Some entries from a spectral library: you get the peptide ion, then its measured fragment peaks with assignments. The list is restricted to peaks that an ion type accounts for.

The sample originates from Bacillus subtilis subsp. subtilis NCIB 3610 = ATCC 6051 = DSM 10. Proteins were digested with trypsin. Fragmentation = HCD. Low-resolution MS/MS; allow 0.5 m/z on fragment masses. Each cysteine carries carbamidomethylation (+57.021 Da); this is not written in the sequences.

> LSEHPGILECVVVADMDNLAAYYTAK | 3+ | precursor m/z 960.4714
218.18 <29> = y2,
319.21 <73> = y3,
482.11 <78> = y4,
568.85 <59> = b10(2+),
618.38 <55> = b11(2+),
645.15 <66> = y5,
646.18 <30> = y5 M+1,
716.20 <47> = y6,
734.24 <36> = b7,
787.31 <100> = y7,
788.28 <36> = y7 M+1,
847.42 <33> = b8,
900.42 <36> = y8,
976.33 <70> = b9,
1014.36 <33> = y9,
1046.69 <28> = b19(2+),
1129.53 <36> = y10,
1130.45 <27> = y10 M+1,
1136.39 <50> = b10
Match confidence: 99%

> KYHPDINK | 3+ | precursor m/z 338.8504
261.18 <87> = y2,
293.78 <94> = y5(2+),
321.57 <68> = b5(2+),
362.46 <24> = y6(2+),
374.16 <38> = y3,
401.27 <83> = a3,
411.15 <32> = b3-H2O,
429.18 <24> = b3,
489.28 <65> = y4,
586.21 <100> = y5,
587.21 <31> = y5 M+1
Match confidence: 99%

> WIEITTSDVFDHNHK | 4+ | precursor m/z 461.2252
272.16 <100> = a2,
300.14 <62> = b2,
429.18 <84> = b3,
506.44 <49> = y8(2+),
535.32 <27> = y4,
549.88 <98> = y9(2+),
600.29 <42> = y10(2+),
650.19 <29> = y5,
797.28 <43> = y6
Match confidence: 99%

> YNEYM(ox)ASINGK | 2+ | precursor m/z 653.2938
204.16 <39> = y2,
250.03 <14> = a2,
261.07 <34> = b2-NH3,
278.07 <100> = b2,
318.27 <65> = y3,
390.18 <25> = b3-NH3,
407.04 <55> = b3,
431.19 <22> = y4,
518.29 <32> = y5,
571.89 <17> = y10(2+),
589.23 <100> = y6,
590.24 <17> = y6 M+1,
736.26 <31> = y7,
899.40 <41> = y8,
1028.37 <14> = y9
Match confidence: 99%

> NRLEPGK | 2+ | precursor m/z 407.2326
204.09 <16> = y2,
254.18 <11> = b2-NH3,
271.15 <13> = b2,
283.18 <7> = y3-H2O,
301.18 <67> = y3,
356.31 <7> = a3,
384.17 <9> = b3,
496.22 <7> = b4-NH3,
513.17 <100> = b4,
514.27 <13> = b4 M+1,
667.24 <39> = b6,
668.28 <9> = b6 M+1
Match confidence: 99%